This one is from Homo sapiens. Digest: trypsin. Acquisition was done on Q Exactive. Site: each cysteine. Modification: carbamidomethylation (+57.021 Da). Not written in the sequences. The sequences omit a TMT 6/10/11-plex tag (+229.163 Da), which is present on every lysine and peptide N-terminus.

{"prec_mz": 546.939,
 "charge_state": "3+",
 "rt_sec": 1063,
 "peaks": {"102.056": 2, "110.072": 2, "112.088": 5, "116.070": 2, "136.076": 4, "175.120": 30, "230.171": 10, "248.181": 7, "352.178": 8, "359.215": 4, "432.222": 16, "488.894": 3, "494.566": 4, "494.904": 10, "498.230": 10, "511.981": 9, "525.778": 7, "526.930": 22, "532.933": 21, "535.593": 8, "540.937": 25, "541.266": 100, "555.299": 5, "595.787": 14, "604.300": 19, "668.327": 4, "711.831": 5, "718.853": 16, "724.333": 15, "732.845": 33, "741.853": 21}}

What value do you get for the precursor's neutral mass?
A neutral mass of 1637.795 Da follows from (m/z − 1.00728) × 3.

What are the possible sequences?
EREYERDQER
Reliability: 98%

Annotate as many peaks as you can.
102.056 -> immonium E, 112.088 -> immonium R-17, 136.076 -> immonium Y, 175.120 -> y_1, 230.171 -> intact tag, 352.178 -> y_5(2+), 359.215 -> b_1, 432.222 -> y_3, 498.230 -> y_7(2+), 540.937 -> parent-18(3+), 541.266 -> parent-17(3+), 595.787 -> b_7-17(2+), 604.300 -> b_7(2+), 668.327 -> b_8(2+), 724.333 -> b_9-17(2+), 732.845 -> b_9(2+)